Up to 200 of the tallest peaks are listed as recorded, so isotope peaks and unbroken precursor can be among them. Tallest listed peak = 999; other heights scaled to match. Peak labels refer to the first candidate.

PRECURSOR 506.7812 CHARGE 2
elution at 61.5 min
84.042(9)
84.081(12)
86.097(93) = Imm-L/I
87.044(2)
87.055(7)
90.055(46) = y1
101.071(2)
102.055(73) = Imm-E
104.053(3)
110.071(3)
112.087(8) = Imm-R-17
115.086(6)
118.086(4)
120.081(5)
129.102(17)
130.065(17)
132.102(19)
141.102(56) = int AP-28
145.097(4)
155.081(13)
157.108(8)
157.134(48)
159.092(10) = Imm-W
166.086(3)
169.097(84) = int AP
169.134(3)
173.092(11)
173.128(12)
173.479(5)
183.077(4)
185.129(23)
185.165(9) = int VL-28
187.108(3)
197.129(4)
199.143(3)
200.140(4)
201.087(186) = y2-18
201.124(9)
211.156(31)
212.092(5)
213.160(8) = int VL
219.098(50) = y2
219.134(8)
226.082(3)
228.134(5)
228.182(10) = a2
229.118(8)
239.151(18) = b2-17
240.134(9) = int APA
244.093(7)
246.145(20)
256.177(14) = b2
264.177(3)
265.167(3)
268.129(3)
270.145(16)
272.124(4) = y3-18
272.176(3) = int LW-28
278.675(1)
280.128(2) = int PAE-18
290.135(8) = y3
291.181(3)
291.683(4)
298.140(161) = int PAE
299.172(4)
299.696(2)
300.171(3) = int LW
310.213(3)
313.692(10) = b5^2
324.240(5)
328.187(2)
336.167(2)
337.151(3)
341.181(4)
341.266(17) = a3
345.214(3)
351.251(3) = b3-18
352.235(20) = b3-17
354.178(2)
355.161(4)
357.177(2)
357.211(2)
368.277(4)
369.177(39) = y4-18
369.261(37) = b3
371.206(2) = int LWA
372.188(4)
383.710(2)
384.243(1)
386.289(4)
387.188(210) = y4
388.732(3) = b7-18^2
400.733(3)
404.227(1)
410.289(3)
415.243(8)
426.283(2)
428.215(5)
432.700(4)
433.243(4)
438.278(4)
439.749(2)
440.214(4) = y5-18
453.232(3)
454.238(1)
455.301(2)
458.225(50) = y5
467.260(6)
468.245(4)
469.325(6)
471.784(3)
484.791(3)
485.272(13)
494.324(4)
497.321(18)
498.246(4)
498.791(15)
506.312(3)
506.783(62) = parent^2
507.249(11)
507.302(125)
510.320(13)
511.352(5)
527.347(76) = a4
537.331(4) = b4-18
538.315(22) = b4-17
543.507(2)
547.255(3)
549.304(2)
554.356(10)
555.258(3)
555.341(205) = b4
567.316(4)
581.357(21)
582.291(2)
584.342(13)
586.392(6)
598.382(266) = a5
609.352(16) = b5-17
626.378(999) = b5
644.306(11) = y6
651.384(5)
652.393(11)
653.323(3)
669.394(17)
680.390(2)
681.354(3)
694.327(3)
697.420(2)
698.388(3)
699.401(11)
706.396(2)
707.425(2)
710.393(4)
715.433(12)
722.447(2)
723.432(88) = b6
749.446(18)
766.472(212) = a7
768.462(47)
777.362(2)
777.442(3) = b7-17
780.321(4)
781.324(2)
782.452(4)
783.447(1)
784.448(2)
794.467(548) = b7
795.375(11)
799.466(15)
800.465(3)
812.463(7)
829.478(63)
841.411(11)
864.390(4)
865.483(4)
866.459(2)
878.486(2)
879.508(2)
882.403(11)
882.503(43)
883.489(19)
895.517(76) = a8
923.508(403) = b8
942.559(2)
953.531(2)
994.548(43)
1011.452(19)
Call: RVLWAPAEA, near certain
Chemical formula: C47H73N13O12 | Precursor mass error: -2.3 ppm | Cleavages seen: 7 of 8 | Protein match: Sphingomyelin phosphodiesterase (SMPD1, P17405) | Position in protein: 53-61 | Observed mass: 1011.548 Da | Residues the ladder does not order: R1-V2
Looks chimeric with: ALNEKLVNL, 2+, precursor 507.30. Ions: y1 132.102, b2 185.129, y2 246.145, b3 299.172, y3 345.214, b4 428.215, y5 586.392, b6 669.394, y6 715.433, b7 768.462, y7 829.478, b8 882.503, y8 942.559

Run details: The sample was sourced from Homo sapiens. Sample conditions: run type: fraction series; strain: SK-N-MC expressing HLA-A*02:01; material: cells; health: Ewing sarcoma; treatment: untreated; extract: HLA class I peptides (bb7.2 immunoprecipitation); fraction: 1. No enzymatic digestion preceded the measurement of these peptides. Which instrument? Orbitrap Fusion.